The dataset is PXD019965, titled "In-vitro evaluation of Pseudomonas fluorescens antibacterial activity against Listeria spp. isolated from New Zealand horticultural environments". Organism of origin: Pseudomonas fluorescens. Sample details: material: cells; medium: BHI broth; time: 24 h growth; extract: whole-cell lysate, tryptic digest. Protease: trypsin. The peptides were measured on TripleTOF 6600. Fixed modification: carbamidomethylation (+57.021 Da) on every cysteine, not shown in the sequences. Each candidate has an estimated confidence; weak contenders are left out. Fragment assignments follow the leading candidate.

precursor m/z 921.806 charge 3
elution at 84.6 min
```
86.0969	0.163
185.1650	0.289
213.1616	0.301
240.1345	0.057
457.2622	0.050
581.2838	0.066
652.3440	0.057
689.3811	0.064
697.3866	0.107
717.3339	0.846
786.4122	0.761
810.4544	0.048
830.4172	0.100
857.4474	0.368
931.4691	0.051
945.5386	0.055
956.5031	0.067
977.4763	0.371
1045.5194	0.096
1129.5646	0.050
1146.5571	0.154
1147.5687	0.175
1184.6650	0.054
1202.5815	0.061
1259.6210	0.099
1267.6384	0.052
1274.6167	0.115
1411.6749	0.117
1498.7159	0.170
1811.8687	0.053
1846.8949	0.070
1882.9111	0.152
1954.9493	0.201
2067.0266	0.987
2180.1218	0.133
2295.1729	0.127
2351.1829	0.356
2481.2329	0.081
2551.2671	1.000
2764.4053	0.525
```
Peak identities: 717.33 y6, 830.42 y7, 931.47 y8, 1045.52 y9, 1146.56 y10, 1274.62 y11, 1411.67 y12, 1498.72 y13, 1811.87 y16, 1882.91 y17, 977.48 y18(2+), 2067.03 y19, 2180.12 y20, 1147.57 y21(2+), 2351.18 y22, 2551.27 y24, 213.16 b2, 697.39 b7, 185.17 a2, 86.10 imm. L/I
Top hit: LVAEGNILAAAELSHQTNTLPEVCGR
Conf.: very high
Mods: only the fixed ones
Chemical formula: C117H195N35O40S
Calculated monoisotopic mass: 2762.4021 Da
Backbone bonds with an ion: 16 of 25
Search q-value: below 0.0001
Precursor neutral mass: 2762.396 Da